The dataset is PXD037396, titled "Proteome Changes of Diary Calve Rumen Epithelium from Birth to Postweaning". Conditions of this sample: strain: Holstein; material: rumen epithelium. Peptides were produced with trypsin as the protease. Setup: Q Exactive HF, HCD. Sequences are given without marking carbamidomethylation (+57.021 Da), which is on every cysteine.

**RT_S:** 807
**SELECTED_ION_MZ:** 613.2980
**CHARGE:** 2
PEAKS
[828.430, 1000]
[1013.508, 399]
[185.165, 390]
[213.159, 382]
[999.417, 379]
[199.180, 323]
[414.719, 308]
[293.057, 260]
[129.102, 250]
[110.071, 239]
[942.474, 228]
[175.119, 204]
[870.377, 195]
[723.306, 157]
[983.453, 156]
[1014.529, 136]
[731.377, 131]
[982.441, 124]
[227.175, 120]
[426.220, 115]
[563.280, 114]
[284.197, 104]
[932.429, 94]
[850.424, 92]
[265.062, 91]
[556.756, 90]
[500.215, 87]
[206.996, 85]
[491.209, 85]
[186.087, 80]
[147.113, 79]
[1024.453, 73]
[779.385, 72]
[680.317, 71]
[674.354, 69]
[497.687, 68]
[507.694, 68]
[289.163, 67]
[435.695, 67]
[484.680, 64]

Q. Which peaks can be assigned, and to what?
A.
  999.417 y7
  199.180 a2
  110.071 imm H
  175.119 y1
  870.377 y6
  723.306 y5
  227.175 b2
  426.220 y3
  563.280 y4
  556.756 y8^2+
  500.215 y7^2+
  491.209 y7-H2O^2+
  289.163 y2
  435.695 y6^2+

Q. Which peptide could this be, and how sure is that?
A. LIEFCHHNR
Confidence: 0.99
Lower-ranked matches: none close
Likely also present: VLANPGNSQVAR/2 at m/z 613.33, with b2 213.159, b3 284.197, y6 674.354, y7 731.377, y8 828.430, y9 942.474, y10 1013.508